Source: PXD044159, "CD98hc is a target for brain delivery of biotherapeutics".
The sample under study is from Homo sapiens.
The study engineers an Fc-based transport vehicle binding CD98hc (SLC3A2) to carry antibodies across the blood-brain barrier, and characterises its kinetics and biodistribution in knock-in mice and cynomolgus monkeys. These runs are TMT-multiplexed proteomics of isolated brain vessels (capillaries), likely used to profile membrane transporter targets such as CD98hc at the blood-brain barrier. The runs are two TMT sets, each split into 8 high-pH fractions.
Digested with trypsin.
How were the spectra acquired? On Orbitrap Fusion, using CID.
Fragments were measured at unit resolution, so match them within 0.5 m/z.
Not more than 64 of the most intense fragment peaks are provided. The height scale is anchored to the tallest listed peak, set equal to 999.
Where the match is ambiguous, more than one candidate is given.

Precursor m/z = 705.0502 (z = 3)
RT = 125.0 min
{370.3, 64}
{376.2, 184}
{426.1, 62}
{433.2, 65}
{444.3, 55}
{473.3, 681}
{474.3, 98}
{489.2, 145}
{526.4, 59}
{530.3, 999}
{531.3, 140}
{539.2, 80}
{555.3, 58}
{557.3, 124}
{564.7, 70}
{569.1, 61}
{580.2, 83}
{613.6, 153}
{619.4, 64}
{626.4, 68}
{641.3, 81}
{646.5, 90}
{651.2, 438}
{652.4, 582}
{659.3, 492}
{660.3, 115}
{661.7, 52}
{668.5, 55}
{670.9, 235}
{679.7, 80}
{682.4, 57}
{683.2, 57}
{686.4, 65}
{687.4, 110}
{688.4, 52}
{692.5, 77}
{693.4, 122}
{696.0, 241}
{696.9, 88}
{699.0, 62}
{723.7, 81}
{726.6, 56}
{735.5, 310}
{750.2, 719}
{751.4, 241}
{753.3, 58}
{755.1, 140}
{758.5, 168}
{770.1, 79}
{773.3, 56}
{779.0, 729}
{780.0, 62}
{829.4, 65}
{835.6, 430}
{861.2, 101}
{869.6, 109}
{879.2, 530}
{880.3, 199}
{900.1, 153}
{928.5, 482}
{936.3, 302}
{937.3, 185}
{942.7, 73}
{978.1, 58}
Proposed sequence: SAVGELSEDSSNVVHLIK(+229.16), secure, 99%
Molecular formula: C88[13C]4H154N23[15N]O32 | Mass error: +1.0 ppm | Intensity explained: 33% | Backbone bonds with an ion: 11 of 17 | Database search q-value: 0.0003 | Organism: Homo sapiens | Observed mass: 2112.129 Da | Residues the ladder does not order: S1-A2, D9-S11, N12-V14, H15-L16
Fragment assignments:
m/z 779.0: y12^2+
m/z 652.4: y16^3+
m/z 928.5: y15^2+
m/z 835.6: y13^2+
m/z 735.5: y11^2+
m/z 670.9: y10^2+
m/z 376.2: y1
m/z 900.1: y14^2+
m/z 489.2: y2
m/z 557.3: b6
m/z 869.6: b17^2+
m/z 539.2: b6-H2O
m/z 370.3: y4^2+
m/z 426.1: b5-H2O
m/z 526.4: y7^2+
m/z 978.1: y16^2+
m/z 773.3: b8
m/z 444.3: b5